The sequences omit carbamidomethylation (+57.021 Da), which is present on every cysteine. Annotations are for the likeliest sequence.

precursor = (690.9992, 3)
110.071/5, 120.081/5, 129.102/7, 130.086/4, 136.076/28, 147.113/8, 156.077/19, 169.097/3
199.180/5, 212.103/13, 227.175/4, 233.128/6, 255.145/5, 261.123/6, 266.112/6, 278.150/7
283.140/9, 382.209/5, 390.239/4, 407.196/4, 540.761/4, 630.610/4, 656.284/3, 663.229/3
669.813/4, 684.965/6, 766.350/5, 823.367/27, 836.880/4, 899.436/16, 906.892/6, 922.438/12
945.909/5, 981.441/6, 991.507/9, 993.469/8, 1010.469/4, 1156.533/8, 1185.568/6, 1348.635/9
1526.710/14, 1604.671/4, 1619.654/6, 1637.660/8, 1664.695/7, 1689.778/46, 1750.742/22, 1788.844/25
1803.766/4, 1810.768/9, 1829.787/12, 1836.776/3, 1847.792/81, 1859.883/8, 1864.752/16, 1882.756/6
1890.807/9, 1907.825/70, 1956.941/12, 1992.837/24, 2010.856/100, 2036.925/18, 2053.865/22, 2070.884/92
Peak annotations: 156.077 (y1 +H), 255.145 (y2 +V), 899.436 (y9), 1526.710 (y14), 1689.778 (y15 +Y), 1788.844 (y16 +V), 1859.883 (y17 +A), 1956.941 (y18 +P), 212.103 (b2 +NP), 283.140 (b3 +A), 382.209 (b4 +V), 1010.469 (y10-NH3), 836.880 (y15-NH3^2), 266.112 (b3-NH3), 110.071 (immonium H), 120.081 (immonium F), 136.076 (immonium Y)
Proposed sequence: NPAVYNFTHQGAGLNMTVH - 90%
Theoretical neutral mass: 2069.9741 Da | Intensity explained: 24% | Backbone bonds with an ion: 8 of 18 | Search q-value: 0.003 | From protein: Unconventional myosin-Ig (MYO1G, B0I1T2) | Position in protein: 224-242 | Species: Homo sapiens | Precursor neutral mass: 2069.976 Da | Peptide ends: one end was not made by the enzyme | Order not fixed by the main ion series: N6-Q10, G11-T17

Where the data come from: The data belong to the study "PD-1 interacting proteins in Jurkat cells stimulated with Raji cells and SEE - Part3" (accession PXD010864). Sample organism: Homo sapiens. Experimental condition: strain: Jurkat T cells with Raji B cells; material: cell lysate; extract: Strep-Tactin affinity purification of PD-1 complexes. Proteins were subjected to digestion with trypsin. Measured on Orbitrap Fusion Lumos. Fragments with a clear isotope pattern were recalculated as singly charged ions.